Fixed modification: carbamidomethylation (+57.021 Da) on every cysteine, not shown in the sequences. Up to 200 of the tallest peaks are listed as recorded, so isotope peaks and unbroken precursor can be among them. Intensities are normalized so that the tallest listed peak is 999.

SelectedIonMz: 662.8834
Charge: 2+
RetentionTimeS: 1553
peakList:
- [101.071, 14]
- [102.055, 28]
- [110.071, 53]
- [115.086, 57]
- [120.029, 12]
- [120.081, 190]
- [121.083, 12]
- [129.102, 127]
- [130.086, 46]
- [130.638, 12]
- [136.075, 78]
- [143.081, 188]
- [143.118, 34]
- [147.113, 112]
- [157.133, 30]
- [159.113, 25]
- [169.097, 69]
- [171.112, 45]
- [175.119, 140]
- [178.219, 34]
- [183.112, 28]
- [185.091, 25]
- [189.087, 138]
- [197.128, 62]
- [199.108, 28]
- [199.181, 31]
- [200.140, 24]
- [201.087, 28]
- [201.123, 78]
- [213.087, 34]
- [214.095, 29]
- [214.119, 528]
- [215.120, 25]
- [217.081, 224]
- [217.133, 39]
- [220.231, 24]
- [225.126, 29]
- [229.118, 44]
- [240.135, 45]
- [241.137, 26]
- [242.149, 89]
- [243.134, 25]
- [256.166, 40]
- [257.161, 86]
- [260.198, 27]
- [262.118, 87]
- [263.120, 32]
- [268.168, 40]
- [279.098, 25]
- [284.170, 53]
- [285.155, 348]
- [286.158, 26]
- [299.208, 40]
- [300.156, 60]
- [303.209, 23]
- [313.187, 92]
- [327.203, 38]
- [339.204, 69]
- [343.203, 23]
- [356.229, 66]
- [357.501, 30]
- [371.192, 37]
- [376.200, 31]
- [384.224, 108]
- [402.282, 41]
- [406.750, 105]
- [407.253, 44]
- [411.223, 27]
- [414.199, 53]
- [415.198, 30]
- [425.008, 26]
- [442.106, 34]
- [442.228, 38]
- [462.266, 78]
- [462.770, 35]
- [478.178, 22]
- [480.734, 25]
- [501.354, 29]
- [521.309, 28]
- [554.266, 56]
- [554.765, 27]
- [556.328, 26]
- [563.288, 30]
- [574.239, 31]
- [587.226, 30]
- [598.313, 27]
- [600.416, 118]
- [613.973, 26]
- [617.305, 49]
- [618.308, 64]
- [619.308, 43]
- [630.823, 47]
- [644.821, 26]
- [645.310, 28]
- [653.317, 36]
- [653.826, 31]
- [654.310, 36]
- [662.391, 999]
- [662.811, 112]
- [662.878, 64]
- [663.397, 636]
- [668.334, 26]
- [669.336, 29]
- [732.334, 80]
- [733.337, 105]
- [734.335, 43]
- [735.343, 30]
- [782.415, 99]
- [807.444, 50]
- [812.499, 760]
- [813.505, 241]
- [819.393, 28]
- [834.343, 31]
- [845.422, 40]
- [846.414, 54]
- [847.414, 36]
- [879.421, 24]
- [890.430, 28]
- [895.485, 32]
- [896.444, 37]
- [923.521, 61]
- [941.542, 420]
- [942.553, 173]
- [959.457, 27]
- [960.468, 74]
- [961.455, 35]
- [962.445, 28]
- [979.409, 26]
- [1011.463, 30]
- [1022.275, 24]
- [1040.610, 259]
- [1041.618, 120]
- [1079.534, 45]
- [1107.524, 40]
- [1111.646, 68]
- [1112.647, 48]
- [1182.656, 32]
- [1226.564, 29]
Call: AAAAVEPDVVVKR
Assignment confidence: 99%
Mods: none
Precursor mass error: +0.9 ppm
Share of listed intensity explained: 44%
Bonds covered: 9 of 12
Precursor neutral mass: 1323.752 Da
Identified fragments:
175.119	y1+
402.282	y3+
501.354	y4+
600.416	y5+
812.499	y7+
406.750	y7++
941.542	y8+
1040.610	y9+
1111.646	y10+
556.328	y10++
143.081	b2+
214.119	b3+
285.155	b4+
384.224	b5+
462.266	y8-H2O++
115.086	a2+
257.161	a4+
356.229	a5+
143.118	internal AV-CO
171.112	internal AV
185.091	internal PD-CO
201.123	internal VE-CO
213.087	internal PD
229.118	internal VE
242.149	internal AAV
300.156	internal AVE
313.187	internal AAAV
371.192	internal AAVE
411.223	internal PDVV
102.055	imm E
215.120	b3+ M+1
286.158	b4+ M+1
407.253	y7++ M+1
462.770	y8-H2O++ M+1
813.505	y7+ M+1
942.553	y8+ M+1
1041.618	y9+ M+1
1112.647	y10+ M+1

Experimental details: Sample details: run type: standard. Fragmentation by HCD. The peptides are synthetic standards.